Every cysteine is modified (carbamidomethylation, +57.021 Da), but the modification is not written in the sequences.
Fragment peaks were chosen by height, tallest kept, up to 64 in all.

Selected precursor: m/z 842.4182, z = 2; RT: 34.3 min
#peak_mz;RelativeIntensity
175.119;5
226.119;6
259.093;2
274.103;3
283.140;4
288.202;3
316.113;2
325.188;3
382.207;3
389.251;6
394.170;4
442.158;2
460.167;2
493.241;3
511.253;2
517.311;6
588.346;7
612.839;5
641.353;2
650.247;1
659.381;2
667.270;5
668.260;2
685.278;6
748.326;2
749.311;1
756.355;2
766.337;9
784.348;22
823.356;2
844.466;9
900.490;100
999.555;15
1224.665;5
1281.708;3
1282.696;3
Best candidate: SGEEGPQVGPSAAQTLR
Assignment confidence: 99%
Not ruled out: none in contention
Mass error: -0.3 ppm | Bonds covered: 11 of 16 | From protein: A disintegrin and metalloproteinase with thrombospondin motifs 4 (ADAMTS4, O75173) | Position in protein: 274-290
Assignments:
175.12,y1+
226.12,internal-PQ
259.09,internal-EE
274.10,b3+
283.14,internal-GPQ
288.20,y2+
316.11,internal-GEE
325.19,internal-PQV
382.21,internal-GPQV
389.25,y3+
442.16,b5-H2O+
460.17,b5+
517.31,y4+
588.35,y5+
612.84,y12++
641.35,y13++
659.38,y6+
667.27,b7-H2O+
685.28,b7+
756.36,a8+
766.34,b8-H2O+
784.35,b8+
823.36,b9-H2O+
900.49,y9+
999.56,y10+
1224.67,y12+

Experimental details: Source organism: Homo sapiens. Fragmented using HCD.